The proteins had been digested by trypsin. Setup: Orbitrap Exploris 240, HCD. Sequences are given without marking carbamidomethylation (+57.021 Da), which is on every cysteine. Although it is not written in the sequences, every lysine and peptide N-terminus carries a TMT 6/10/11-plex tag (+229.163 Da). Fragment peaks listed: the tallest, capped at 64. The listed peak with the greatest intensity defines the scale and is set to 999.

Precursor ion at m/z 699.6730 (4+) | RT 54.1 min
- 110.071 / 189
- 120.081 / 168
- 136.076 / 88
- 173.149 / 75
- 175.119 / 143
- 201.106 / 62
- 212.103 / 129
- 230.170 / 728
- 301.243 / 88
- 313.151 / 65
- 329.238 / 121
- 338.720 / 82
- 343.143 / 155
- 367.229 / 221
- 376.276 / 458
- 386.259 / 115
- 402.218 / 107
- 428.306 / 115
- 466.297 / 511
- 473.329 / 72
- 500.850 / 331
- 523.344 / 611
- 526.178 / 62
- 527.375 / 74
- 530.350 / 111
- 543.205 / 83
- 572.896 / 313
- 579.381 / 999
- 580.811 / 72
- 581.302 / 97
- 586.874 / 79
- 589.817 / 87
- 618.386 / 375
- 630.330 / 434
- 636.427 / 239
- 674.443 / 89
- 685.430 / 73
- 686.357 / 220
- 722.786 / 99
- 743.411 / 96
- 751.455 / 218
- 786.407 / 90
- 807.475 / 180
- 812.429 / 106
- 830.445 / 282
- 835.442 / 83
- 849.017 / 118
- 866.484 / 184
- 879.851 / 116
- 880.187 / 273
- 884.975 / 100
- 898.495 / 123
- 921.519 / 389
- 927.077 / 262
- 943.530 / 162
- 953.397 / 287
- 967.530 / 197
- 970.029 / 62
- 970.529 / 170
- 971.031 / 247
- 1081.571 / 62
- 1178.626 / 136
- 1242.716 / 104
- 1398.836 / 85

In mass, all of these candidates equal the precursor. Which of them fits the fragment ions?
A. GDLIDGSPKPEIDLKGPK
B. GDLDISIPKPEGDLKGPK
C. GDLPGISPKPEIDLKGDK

B, GDLDISIPKPEGDLKGPK. Per candidate, the matched b and y ions number 8 for A, 16 for B and 3 for C.

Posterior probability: 0.99
Annotation: y1 = 376.276, y2 = 473.329, y3 = 530.350, y5^2+ = 500.850, y7^2+ = 586.874, y9 = 1398.836, y11^2+ = 927.077, y11^3+ = 618.386, y14^3+ = 722.786, b2 = 402.218, b4 = 630.330, b5 = 743.411, b6 = 830.445, b7 = 943.530, b13^2+ = 898.495, b17^3+ = 807.475, b6-H2O = 812.429, intact tag = 230.170
Probably mixed in: HVIPMNPNTDDLFK [z=3] - b2 = 466.297, y2 = 523.344, b3 = 579.381, y3 = 636.427, y4 = 751.455, y5 = 866.484, b6 = 921.519, y6 = 967.530, y7 = 1081.571, y8 = 1178.626